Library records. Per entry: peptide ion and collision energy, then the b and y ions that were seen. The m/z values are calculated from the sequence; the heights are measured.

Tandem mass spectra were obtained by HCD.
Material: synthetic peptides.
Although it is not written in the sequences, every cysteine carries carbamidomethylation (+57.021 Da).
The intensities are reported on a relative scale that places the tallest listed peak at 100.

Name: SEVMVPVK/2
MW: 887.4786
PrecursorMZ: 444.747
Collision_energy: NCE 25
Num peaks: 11
147.113 5 y1
217.082 72 b2
316.150 12 b3
336.709 7 y6^2
343.234 48 y3
442.302 15 y4
447.191 3 b4
546.259 1 b5
573.343 44 y5
672.411 100 y6
801.454 3 y7

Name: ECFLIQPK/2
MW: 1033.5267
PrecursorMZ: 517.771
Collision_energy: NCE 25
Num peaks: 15
147.113 5 y1
244.166 81 y2
290.081 39 b2
299.700 1 y5^2
372.224 72 y3
373.234 24 y6^2
437.149 12 b3
453.249 17 y7^2
485.308 91 y4
550.233 6 b4
598.392 69 y5
663.317 3 b5
745.461 100 y6
791.376 1 b6
905.491 2 y7

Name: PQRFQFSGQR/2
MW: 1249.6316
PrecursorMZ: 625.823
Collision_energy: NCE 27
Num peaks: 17
175.119 100 y1
226.119 35 b2
360.199 14 y3
382.220 53 b3
447.231 20 y4
513.267 26 y8^2
529.288 12 b4
538.767 16 b9^2
577.297 26 y9^2
594.299 90 y5
657.347 21 b5
722.358 21 y6
804.415 24 b6
869.426 69 y7
891.447 22 b7
948.469 24 b8
1076.527 73 b9

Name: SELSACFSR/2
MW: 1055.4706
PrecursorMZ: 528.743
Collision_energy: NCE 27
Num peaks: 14
175.119 3 y1
217.082 91 b2
262.151 4 y2
320.647 2 y5^2
330.166 15 b3
364.163 2 y6^2
409.219 8 y3
417.198 5 b4
420.705 19 y7^2
488.235 1 b5
569.250 25 y4
640.287 38 y5
727.319 100 y6
840.403 66 y7

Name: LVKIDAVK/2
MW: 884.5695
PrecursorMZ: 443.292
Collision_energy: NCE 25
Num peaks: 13
147.113 15 y1
213.160 20 b2
317.218 9 y3
337.216 34 y6^2
386.750 18 y7^2
432.245 7 y4
454.339 3 b4
545.329 24 y5
569.366 6 b5
640.403 7 b6
673.424 100 y6
739.471 7 b7
772.493 15 y7

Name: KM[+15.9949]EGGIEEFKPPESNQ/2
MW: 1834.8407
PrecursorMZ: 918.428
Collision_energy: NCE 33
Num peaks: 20
147.076 13 y1
261.119 4 y2
276.138 7 b2
348.151 4 y3
405.180 2 b3
574.247 11 y5
631.808 1 b11^2
632.307 5 b6
671.299 100 y6
680.334 1 b12^2
744.856 1 b13^2
761.350 2 b7
788.372 2 b14^2
799.394 9 y7
890.392 3 b8
946.463 4 y8
1037.461 3 b9
1075.505 2 y9
1165.556 5 b10
1204.548 4 y10

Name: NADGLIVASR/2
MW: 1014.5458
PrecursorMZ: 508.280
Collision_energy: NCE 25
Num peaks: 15
175.119 1 y1
186.087 42 b2
262.151 6 y2
301.114 9 b3
333.188 15 y3
358.136 8 b4
432.257 42 y4
471.220 13 b5
545.341 66 y5
584.304 5 b6
658.425 11 y6
683.372 1 b7
715.446 43 y7
830.473 100 y8
901.510 6 y9

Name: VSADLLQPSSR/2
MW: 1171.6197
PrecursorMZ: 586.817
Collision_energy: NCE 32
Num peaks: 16
175.119 4 y1
187.108 19 b2
258.145 2 b3
262.151 2 y2
349.183 2 y3
373.172 15 b4
446.236 100 y4
486.256 8 b5
574.294 56 y5
599.340 4 b6
687.378 62 y6
727.398 2 b7
800.462 23 y7
915.489 25 y8
986.527 28 y9
1073.559 19 y10

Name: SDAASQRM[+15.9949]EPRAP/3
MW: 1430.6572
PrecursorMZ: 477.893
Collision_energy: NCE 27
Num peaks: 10
203.066 34 b2
274.103 14 b3
345.140 2 b4
436.724 3 y7^2
440.262 10 y4
500.753 6 y8^2
544.269 49 y9^2
579.788 53 y10^2
615.306 100 y11^2
672.820 18 y12^2

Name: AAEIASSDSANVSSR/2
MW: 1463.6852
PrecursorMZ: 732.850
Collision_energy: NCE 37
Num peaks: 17
143.081 87 b2
175.119 13 y1
262.151 6 y2
272.124 100 b3
349.183 21 y3
385.208 15 b4
448.251 8 y4
456.245 3 b5
562.294 10 y5
633.331 11 y6
720.363 60 y7
835.390 22 y8
922.422 33 y9
1009.454 84 y10
1080.492 84 y11
1193.576 13 y12
1322.618 2 y13

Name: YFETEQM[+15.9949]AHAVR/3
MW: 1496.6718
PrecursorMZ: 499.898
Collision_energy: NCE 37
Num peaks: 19
175.119 74 y1
241.645 12 y4^2
274.187 34 y2
277.164 4 y5^2
311.139 22 b2
345.224 100 y3
350.682 6 y6^2
414.711 10 y7^2
440.182 2 b3
479.232 8 y8^2
482.283 86 y4
529.756 12 y9^2
553.320 82 y5
577.235 2 b9^2
594.277 4 y10^2
700.356 28 y6
828.414 22 y7
957.457 12 y8
1058.505 6 y9